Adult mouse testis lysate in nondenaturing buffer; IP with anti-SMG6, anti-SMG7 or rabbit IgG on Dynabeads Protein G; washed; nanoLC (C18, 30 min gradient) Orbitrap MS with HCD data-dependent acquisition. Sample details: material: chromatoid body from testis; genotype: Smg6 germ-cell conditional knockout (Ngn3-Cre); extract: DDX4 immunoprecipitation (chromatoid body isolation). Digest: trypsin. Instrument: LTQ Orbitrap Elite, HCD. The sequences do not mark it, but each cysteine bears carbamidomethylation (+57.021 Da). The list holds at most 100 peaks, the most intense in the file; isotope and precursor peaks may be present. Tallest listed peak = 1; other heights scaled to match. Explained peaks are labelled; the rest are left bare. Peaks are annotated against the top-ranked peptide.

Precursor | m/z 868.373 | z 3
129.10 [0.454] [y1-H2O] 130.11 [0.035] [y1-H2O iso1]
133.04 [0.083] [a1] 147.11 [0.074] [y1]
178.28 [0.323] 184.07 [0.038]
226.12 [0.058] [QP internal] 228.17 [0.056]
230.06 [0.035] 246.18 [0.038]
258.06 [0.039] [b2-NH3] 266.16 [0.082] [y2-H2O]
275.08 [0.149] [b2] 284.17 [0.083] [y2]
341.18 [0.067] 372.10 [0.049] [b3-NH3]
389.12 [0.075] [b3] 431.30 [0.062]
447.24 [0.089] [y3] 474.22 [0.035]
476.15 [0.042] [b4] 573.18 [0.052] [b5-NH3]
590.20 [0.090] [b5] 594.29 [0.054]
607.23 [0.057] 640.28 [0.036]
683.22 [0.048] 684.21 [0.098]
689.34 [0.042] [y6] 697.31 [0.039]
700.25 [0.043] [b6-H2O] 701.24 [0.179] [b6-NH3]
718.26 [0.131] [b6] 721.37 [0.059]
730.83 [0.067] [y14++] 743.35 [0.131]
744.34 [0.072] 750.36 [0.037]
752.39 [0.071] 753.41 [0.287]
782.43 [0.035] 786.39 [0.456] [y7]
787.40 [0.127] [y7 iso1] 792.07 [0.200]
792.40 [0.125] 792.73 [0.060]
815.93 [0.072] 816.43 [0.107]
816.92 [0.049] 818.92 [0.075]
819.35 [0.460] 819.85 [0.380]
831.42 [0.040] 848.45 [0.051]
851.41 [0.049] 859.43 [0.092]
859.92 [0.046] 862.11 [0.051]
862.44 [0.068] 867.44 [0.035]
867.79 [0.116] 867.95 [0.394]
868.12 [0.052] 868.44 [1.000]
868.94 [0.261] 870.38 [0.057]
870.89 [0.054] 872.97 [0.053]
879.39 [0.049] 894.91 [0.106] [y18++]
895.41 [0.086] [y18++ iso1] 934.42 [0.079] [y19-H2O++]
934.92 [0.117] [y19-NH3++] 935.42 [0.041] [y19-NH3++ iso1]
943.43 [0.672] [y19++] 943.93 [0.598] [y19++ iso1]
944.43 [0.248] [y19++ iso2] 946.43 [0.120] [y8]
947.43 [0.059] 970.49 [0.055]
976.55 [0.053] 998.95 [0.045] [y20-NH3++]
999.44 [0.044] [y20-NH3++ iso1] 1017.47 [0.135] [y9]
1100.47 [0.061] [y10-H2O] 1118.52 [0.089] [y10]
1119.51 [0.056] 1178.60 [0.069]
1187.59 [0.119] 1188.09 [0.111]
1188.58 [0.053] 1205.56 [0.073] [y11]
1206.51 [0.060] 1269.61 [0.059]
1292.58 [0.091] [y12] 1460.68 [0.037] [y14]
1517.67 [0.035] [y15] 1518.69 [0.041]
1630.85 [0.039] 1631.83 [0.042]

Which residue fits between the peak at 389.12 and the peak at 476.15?
A gap of 87.03 fits serine (S), residue mass 87.03.

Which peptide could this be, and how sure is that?
CNNSNQPPSSGPASSTACPGNAYHK
Match confidence: 0.99

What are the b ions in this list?
b2, b3, b4, b5 and b6.

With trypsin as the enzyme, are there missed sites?
No missed cleavages.

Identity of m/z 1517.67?
At m/z 1517.67 the ion is y15, which denotes the last 15 residues (GPASSTACPGNAYHK), charge 1+.

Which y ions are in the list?
y1, y2, y3, y6, y7, y8, y9, y10, y11, y12, y14, y15, y18 and y19.